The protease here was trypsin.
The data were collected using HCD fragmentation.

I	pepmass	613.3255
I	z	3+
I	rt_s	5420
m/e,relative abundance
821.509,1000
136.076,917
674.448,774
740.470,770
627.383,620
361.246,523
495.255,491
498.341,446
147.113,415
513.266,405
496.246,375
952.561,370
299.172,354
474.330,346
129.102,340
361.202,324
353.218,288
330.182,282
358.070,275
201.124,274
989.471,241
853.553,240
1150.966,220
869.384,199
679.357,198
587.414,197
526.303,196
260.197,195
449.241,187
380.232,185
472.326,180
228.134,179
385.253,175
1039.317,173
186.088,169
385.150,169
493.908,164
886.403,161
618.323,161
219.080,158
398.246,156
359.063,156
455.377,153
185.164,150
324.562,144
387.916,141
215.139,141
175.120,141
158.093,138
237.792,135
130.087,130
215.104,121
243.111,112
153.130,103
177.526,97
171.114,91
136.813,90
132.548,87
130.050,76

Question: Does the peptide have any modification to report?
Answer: Negative.

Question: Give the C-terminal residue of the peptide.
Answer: The residue is lysine (K).

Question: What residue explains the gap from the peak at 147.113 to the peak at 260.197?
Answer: They sit 113.084 apart, and that matches leucine or isoleucine (L/I) (residue mass 113.084).

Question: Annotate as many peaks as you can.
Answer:
y1 +K 147.113
y2 +L 260.197
y3 +T 361.246
y4 +L 474.330
y5 +L 587.414
y6 +S 674.448
y7 +F 821.509
y8 +M 952.561
b2 +QG 186.088
b3 +L 299.172
b4 +V 398.246
b5 +D 513.266
b8 +MNQ 886.403
y1-H2O 129.102
y1-NH3 130.087
b4-H2O 380.232
b5-H2O 495.255
b5-NH3 496.246
b8-NH3 869.384
a2 158.093
int GL 171.114
int SL 201.124
int VD 215.104
int LT 215.139
int NQ 243.111

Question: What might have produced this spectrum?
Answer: QGLVDMNQMFSLLTLK
ID confidence: 99%